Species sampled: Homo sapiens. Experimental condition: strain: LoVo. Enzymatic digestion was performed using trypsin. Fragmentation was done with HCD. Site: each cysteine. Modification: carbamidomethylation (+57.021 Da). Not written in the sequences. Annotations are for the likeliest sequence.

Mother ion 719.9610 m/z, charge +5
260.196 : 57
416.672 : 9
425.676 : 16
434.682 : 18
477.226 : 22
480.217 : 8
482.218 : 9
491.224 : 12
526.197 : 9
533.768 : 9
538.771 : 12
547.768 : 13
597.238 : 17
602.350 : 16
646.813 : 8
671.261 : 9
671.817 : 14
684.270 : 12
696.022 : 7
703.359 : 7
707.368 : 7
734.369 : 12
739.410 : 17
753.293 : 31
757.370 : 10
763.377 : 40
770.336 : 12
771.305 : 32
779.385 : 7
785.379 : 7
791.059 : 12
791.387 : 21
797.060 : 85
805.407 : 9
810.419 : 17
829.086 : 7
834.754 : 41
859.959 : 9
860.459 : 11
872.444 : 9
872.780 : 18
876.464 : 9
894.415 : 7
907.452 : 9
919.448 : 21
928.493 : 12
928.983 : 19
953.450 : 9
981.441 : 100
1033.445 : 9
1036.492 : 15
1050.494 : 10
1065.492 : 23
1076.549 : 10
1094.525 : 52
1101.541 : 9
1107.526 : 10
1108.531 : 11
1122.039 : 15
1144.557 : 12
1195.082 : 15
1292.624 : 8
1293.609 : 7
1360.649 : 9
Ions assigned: 260.196 is y2, 425.676 is b8-H2O 2+, 434.682 is b8 2+, 482.218 is b9-H2O 2+, 491.224 is b9 2+, 526.197 is b4, 538.771 is y10 2+, 547.768 is b10 2+, 597.238 is b5, 602.350 is y6, 646.813 is y12 2+, 684.270 is b6, 696.022 is y19 3+, 703.359 is y13 2+, 734.369 is y20 3+, 739.410 is y7, 753.293 is b7-H2O, 763.377 is y21 3+, 771.305 is b7, 797.060 is y22 3+, 810.419 is y15 2+, 834.754 is y23 3+, 859.959 is y16 2+, 860.459 is y16 2+ isotope, 872.444 is y24 3+, 872.780 is y24 3+ isotope, 876.464 is y8, 928.493 is y17 2+, 953.450 is a9, 981.441 is b9, 1076.549 is y10, 1094.525 is b10, 1144.557 is y21 2+, 1195.082 is y22 2+, 1292.624 is y12, 1360.649 is b25 2+
Assignment: SDWHASSPLLITSDTEHVTLLSEAEHHGIGDLK (0.99)
Modifications: none
Monoisotopic mass: 3594.7591 Da
Error: +2.7 ppm
Matched intensity: 70%
Cleavages seen: 21 of 32
Protein match: Treslin (TICRR, Q7Z2Z1)
Order taken from the database: S1-H4, T15-E16, T19-L20, S22-E23, A24-E25, G28-D31, L32-K33